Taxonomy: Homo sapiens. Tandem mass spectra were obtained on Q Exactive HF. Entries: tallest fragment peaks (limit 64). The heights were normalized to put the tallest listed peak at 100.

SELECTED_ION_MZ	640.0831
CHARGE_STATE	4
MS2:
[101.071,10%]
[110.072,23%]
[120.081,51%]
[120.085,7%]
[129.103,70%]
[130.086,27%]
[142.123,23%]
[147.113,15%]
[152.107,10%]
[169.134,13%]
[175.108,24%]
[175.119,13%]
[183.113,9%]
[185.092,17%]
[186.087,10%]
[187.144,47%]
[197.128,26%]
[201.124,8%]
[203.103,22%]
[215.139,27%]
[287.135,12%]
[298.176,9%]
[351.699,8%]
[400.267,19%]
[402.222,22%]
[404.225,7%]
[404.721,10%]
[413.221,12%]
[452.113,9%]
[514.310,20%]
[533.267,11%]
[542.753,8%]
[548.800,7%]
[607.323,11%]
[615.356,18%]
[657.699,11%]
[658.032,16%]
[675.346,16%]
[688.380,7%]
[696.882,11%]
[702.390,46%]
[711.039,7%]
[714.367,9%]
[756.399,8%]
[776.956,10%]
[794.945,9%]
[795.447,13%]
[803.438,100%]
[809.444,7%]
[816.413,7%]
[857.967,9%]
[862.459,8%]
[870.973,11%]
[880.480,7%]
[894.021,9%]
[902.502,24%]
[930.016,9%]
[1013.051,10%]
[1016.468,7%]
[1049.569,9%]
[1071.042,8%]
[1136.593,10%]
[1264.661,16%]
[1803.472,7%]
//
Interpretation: LTTTGQVTS[+79.9663]PVKGASFVTSTNPRK
P(correct): 0.75
Could also be: LTTTGQVT[+79.9663]SPVKGASFVTSTNPRK (prob. 0.20)
Protein's organism: Homo sapiens
Peak labels, taking the likeliest candidate: y7 = 803.438, y1-18 = 129.103, imm F = 120.081, a2 = 187.144, y6 = 702.390, y1-17 = 130.086, b2 = 215.139, b2-18 = 197.128, int. TT-28 = 175.108, y8 = 902.502, int. TT = 203.103, y7^2 = 402.222, y4 = 514.310, y3 = 400.267, y5 = 615.356, int. TT-18 = 185.092, y12 = 1264.661, y1 = 147.113, y15^2 M+1 = 795.447, int. TGQ = 287.135, y13^2 = 696.882, int. GQ = 186.087, y10 = 1136.593, imm Q = 101.071, y9 = 1049.569, b3-18 = 298.176, y20^3 = 714.367, y15^2 = 794.945, int. VT-18 = 183.113, int. VT = 201.124, y6^2 = 351.699, y20^2 = 1071.042